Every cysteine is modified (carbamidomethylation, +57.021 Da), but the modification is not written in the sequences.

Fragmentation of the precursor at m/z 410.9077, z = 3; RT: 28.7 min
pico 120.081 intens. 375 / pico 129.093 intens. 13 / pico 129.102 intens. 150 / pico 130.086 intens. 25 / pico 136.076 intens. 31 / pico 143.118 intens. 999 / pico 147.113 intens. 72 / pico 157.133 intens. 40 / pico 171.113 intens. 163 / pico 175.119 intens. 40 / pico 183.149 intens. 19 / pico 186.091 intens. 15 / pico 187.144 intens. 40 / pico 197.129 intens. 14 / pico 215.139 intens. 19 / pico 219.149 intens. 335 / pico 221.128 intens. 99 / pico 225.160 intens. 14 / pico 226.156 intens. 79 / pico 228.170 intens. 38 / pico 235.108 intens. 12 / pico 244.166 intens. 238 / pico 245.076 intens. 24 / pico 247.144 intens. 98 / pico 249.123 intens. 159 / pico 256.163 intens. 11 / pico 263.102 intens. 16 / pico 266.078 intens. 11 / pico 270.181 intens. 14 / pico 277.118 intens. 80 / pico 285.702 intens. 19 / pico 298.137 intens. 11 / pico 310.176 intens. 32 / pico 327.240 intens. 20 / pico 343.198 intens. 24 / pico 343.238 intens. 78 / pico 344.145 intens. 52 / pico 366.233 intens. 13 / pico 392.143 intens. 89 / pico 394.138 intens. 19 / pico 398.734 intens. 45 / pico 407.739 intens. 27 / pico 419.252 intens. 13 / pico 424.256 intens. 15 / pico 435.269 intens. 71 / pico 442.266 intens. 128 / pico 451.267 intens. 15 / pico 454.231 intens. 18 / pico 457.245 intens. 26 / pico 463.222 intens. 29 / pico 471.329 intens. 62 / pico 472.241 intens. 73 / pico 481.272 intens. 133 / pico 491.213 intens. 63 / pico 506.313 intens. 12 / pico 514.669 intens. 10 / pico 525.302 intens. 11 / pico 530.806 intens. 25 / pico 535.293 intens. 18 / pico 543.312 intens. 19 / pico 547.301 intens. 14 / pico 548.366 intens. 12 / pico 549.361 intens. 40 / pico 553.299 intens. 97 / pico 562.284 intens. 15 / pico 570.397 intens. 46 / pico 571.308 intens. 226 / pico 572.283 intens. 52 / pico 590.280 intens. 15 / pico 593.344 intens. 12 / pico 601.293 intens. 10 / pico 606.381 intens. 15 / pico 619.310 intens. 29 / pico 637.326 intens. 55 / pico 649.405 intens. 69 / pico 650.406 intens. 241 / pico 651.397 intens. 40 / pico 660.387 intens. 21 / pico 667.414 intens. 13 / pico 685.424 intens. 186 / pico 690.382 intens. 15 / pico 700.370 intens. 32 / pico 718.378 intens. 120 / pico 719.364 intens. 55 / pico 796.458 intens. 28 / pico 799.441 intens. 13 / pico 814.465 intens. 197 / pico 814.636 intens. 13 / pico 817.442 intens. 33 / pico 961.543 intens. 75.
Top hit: GIVFEDVKVPK, 99%
Elemental formula: C58H95N13O16
Theoretical neutral mass: 1229.7020 Da
Precursor error: -0.6 ppm
Matched intensity: 68%
Backbone bonds with an ion: 9 of 10
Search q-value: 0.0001
From protein: Medium-chain specific acyl-CoA dehydrogenase, mitochondrial (ACADM, P11310)
Residues: 249-259
Protein's organism: Homo sapiens
Precursor neutral mass: 1229.701 Da
Residues whose order the peaks leave open: G1-I2
Labelled peaks: 120.081 is imm F, 129.102 is y1-H2O, 130.086 is y1-NH3, 143.118 is a2, 147.113 is y1, 171.113 is b2, 197.129 is int VP, 219.149 is int VF-CO, 226.156 is y2-H2O, 228.170 is int VK, 244.166 is y2, 245.076 is int ED, 247.144 is int VF, 249.123 is int FE-CO, 270.181 is b3, 277.118 is int FE, 285.702 is y5 2+, 327.240 is int VKV, 343.198 is int DVK, 343.238 is y3, 344.145 is int EDV, 392.143 is int FED, 398.734 is y7-H2O 2+, 407.739 is y7 2+, 442.266 is int DVKV, 471.329 is y4, 472.241 is int EDVK, 481.272 is y8 2+, 491.213 is int VFED, 530.806 is y9 2+, 570.397 is y5, 667.414 is y6-H2O, 685.424 is y6, 796.458 is y7-H2O, 814.465 is y7, 961.543 is y8

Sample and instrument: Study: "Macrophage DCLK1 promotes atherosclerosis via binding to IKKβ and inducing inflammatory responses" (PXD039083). The origin of the sample is Homo sapiens. Conditions of this sample: strain: HEK293T; material: cell lysate immunoprecipitate; genotype: Flag-DCLK1 overexpression; extract: co-immunoprecipitation. Proteolysis was carried out with trypsin. Measured on Q Exactive Plus (HCD).